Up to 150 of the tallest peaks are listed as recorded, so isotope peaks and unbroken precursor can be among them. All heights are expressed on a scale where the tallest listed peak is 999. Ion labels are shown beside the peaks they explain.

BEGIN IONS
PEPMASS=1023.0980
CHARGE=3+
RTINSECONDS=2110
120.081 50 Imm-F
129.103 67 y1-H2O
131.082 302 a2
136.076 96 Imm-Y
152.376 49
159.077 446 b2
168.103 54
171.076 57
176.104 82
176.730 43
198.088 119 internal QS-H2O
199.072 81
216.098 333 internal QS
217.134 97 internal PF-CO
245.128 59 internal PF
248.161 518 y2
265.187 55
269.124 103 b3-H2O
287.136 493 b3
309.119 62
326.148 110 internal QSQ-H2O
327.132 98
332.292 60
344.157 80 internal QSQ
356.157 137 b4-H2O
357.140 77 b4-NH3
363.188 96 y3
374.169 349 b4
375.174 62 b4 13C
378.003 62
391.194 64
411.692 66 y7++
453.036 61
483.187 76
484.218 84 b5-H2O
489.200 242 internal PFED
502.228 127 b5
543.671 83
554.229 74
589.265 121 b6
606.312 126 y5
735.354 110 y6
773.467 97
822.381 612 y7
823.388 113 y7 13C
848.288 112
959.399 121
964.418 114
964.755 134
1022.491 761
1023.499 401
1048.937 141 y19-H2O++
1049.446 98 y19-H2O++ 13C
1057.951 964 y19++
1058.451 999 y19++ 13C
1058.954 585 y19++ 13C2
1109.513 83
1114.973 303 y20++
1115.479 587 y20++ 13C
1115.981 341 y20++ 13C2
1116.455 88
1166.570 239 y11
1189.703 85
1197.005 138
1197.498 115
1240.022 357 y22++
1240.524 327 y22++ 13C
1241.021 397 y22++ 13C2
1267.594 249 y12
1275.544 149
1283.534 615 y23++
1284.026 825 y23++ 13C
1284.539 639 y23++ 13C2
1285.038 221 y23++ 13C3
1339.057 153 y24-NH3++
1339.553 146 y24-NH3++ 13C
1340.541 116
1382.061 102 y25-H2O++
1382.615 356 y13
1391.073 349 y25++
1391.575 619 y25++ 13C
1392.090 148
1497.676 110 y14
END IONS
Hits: {"SAQSQSSYNPFEDEDDTGSTVSEKDDTK": 0.99}
Chemical formula: C124H187N33O58; Calculated monoisotopic mass: 3066.2698 Da; Precursor error: +0.8 ppm; Matched intensity: 80%; Protein match: Protein kinase C and casein kinase substrate in neurons protein 2 (PACSIN2, Q9UNF0); Location: 354-381; Residues the ladder does not order: S1-A2, S7-Y8, P10-E14, G18-V21, K24-D25, T27-K28

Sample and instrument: The sample originates from Homo sapiens. Peptides were fragmented with HCD.